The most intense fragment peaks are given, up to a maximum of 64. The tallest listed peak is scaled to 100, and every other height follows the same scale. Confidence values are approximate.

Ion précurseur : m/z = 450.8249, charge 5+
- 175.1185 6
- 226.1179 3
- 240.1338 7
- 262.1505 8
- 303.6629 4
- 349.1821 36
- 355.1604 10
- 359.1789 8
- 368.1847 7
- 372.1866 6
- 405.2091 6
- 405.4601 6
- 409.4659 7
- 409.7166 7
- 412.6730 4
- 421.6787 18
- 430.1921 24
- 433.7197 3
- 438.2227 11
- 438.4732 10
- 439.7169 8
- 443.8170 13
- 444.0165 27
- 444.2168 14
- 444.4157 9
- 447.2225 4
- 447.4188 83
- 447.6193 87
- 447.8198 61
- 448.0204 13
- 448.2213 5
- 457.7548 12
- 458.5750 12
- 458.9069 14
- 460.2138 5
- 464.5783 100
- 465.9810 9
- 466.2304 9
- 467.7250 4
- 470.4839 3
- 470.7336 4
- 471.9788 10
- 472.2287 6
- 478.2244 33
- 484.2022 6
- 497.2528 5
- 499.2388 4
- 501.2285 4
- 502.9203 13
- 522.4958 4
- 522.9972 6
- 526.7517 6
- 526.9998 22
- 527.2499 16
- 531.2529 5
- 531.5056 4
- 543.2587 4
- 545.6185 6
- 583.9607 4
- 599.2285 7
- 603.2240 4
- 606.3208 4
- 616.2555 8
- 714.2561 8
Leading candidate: KQDEDKDKRDKEEKESSR
Reliability: 0.99
Precursor mass error: -0.1 ppm
Explained intensity: 65%
Cleavages seen: 11 of 17
Order taken from the database: K1-D3, K8-E12
Fragment assignments: 464.5783 y11^3, 447.6193 precursor-NH3^5 isotope, 447.4188 precursor-NH3^5, 447.8198 precursor-NH3^5 2nd isotope, 349.1821 y3, 478.2244 y4, 430.1921 b7^2, 421.6787 b7-NH3^2, 448.0204 precursor-NH3^5 3rd isotope, 502.9203 y12^3, 355.1604 b3-NH3, 359.1789 y6-H2O^2, 262.1505 y2, 616.2555 b5, 240.1338 b2-NH3, 368.1847 y6^2, 599.2285 b5-NH3, 484.2022 b4-NH3, 545.6185 y13^3, 175.1185 y1, 372.1866 b3, 460.2138 y4-H2O, 583.9607 y14^3, 303.6629 y5^2, 501.2285 b4, 606.3208 y5, 447.2225 precursor-H2O^5

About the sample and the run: The sample material stems from Homo sapiens. Sample conditions: strain: HEK293T; material: cells. The protein sample was treated with trypsin for digestion. MS/MS fragmentation: HCD.